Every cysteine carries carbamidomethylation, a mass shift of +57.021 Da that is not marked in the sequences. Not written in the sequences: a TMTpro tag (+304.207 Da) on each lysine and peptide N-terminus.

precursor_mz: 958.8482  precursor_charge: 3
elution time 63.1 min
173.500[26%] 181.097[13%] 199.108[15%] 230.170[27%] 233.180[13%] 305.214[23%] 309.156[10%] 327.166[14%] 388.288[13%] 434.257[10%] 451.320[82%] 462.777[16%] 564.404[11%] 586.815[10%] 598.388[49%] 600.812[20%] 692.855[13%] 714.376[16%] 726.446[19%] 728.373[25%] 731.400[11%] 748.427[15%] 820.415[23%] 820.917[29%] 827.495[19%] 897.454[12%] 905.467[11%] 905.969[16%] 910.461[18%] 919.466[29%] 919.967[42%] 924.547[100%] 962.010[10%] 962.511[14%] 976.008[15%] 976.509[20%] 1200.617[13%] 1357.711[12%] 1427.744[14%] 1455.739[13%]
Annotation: 451.320 y1+ +K, 598.388 y2+ +F, 726.446 y3+ +Q, 827.495 y4+ +T, 924.547 y5+ +P, 462.777 y5++, 434.257 b1+ +E, 748.427 b4+ +ASR, 1200.617 b8+, 600.812 b8++, 692.855 b10++ +PS, 1455.739 b11+ +A, 728.373 b11++, 820.415 b13++ +PS, 919.466 b15++ +PT, 976.008 b16++ +L, 731.400 b4-NH3+, 910.461 b15-H2O++, 1427.744 a11+, 181.097 PT-H2O internal, 199.108 PT internal, 309.156 PTQ-H2O internal, 327.166 PTQ internal, 305.214 intact tag, 820.917 b13++ M+1, 919.967 b15++ M+1, 976.509 b16++ M+1
Best hit: EASRPPEEPSAPSPTLPTQFK - 90%
Formula: C116[13C]14H206N28[15N]4O40; Calculated monoisotopic mass: 2873.5420 Da; Backbone bonds with an ion: 12 of 20; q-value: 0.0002; From protein: Wolf-Hirschhorn syndrome candidate 2 (Human) (Nelfa, Q5U2N1); Residues: 351-371; Organism: Rattus norvegicus; Measured neutral mass: 2873.523 Da

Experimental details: Organism: Rattus norvegicus. Sample details: material: whole brain. Enzyme: trypsin. Acquisition details: instrument Orbitrap Fusion, fragmentation HCD.